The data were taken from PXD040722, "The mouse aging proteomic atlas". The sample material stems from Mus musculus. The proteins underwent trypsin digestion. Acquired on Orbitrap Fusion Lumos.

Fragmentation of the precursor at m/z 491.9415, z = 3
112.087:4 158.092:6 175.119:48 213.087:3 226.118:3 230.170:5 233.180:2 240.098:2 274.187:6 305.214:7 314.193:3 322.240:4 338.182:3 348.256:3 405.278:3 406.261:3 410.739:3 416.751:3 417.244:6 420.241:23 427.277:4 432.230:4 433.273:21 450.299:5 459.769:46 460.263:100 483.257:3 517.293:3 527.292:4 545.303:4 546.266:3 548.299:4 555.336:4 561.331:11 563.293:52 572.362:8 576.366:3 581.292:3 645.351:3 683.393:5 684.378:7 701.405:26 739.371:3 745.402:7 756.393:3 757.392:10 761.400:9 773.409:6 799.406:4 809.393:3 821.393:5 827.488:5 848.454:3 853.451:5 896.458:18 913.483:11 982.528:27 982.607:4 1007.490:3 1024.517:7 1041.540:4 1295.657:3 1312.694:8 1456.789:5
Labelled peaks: y1 = 175.119; y4 = 572.362; y5 = 701.405; y7 = 913.483; y8 = 1041.540; b1 = 433.273; b2 = 561.331; b4 = 773.409; y1-17 = 158.092; y2-17 = 314.193; y3-17 = 427.277; y4-17 = 555.336; y5-18 = 683.393; y5-17 = 684.378; y6-17 = 799.406; y7-17 = 896.458; y8-17 = 1024.517; a1 = 405.278; int EQLR = 527.292; int PDEQLR = 739.371; imm. R-17 = 112.087; tag ion = 305.214
Match: [TMTpro]-QQPDEQLRR
ID confidence: very strong
Could also be: none in contention
Molecular formula: C55[13C]7H105N19[15N]2O20; Intensity explained: 35%; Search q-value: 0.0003; From protein: Heterogeneous nuclear ribonucleoprotein L (Hnrnpl, Q8R081); Order not shown by the fragments: P3-D4, Q6-R8